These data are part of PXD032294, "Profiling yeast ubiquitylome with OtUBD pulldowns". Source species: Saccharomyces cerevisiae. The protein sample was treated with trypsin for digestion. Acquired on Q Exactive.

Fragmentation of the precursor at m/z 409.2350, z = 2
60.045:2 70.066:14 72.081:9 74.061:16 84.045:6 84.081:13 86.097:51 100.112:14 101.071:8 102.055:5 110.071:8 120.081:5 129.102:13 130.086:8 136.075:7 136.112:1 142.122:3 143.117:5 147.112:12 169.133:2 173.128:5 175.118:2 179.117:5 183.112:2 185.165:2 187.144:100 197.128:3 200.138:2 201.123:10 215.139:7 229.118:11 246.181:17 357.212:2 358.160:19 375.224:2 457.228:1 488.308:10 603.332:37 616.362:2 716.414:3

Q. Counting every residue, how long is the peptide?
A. The peptide has 7 residues.

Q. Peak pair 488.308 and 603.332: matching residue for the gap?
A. gap=115.024; residue=aspartate (D); residue mass=115.027

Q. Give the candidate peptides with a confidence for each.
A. TIDLEVK, probability 0.99

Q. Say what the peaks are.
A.
72.081 imm. V
74.061 a1+
84.045 imm. E-H2O
84.081 imm. K-NH3
86.097 imm. L/I
102.055 imm. E
129.102 y1-H2O+
130.086 y1-NH3+
147.112 y1+
187.144 a2+
197.128 b2-H2O+
201.123 int. ID-CO
215.139 b2+
229.118 int. ID
246.181 y2+
357.212 y3-H2O+
358.160 int. DLE
375.224 y3+
457.228 int. DLEV
488.308 y4+
603.332 y5+
716.414 y6+

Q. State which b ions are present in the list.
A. b2.

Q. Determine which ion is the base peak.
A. The m/z 187.144 peak is a2+, meaning the first 2 residues (TI), charge 1+, minus CO.